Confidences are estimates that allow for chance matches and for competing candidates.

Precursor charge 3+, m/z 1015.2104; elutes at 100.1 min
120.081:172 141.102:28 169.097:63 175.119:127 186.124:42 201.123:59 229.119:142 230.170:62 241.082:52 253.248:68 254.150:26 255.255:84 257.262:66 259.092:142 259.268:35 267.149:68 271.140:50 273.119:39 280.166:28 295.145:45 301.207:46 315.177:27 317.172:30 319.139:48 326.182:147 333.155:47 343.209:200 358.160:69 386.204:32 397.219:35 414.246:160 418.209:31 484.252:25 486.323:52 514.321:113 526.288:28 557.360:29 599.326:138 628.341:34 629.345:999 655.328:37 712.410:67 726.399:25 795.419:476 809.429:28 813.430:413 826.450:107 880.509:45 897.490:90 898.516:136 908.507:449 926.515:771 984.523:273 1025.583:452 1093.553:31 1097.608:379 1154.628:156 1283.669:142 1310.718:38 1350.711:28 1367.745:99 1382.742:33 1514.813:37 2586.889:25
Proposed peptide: (tmt)-ANVDPSLVEEVFFGNVLSANLGQAPAR, confident, 99%
PTMs: a TMT 6/10/11-plex tag on the N-terminus
Formula: C133[13C]4H216N35[15N]O42
Calculated mass: 3042.5977 Da
Mass error: +3.8 ppm
Bonds covered: 22 of 26
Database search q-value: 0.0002
Protein: Aspartate transaminase aat1 (KIW84_020062, A0A9D4Y404)
Observed mass: 3042.609 Da
Stretches of unproven order: N2-V3, N15-V16, G22-Q23, P25-A26
Ions assigned:
| m/z | ion |
|---|---|
| 120.08 | Imm-F |
| 141.10 | internal AP-28 |
| 169.10 | internal AP |
| 175.12 | y1 |
| 201.12 | internal SL |
| 229.12 | internal VE |
| 230.17 | cleaved tag |
| 241.08 | internal EE-18 |
| 259.09 | internal EE |
| 267.15 | internal FF-28 |
| 271.14 | internal GNV |
| 273.12 | internal SAN |
| 295.15 | internal FF |
| 301.21 | b1 |
| 319.14 | internal FGN |
| 326.18 | y3-17 |
| 343.21 | y3 |
| 358.16 | internal VEE |
| 386.20 | internal LSAN |
| 397.22 | y4-17 |
| 414.25 | y4 |
| 418.21 | internal FGNV |
| 484.25 | y10-17^2 |
| 486.32 | a3 |
| 514.32 | b3 |
| 526.29 | internal PSLVE |
| 599.33 | y6 |
| 629.35 | b4 |
| 655.33 | internal PSLVEE |
| 712.41 | y7 |
| 726.40 | b5 |
| 795.42 | b6-18 |
| 809.43 | y8-17 |
| 813.43 | b6 |
| 826.45 | y8 |
| 897.49 | y9 |
| 898.52 | a7 |
| 908.51 | b7-18 |
| 926.52 | b7 |
| 984.52 | y10 |
| 1025.58 | b8 |
| 1097.61 | y11 |
| 1154.63 | b9 |
| 1283.67 | b10 |
| 1310.72 | y13 |
| 1350.71 | y14-17 |
| 1367.75 | y14 |
| 1382.74 | b11 |
| 1514.81 | y15 |

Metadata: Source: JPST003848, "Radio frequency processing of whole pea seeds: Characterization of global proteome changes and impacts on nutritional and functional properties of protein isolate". The sample derives from Lathyrus oleraceus subsp. oleraceus. Experimental condition: material: seed protein isolate. Protein digestion was performed with trypsin. Spectra were acquired on Q Exactive.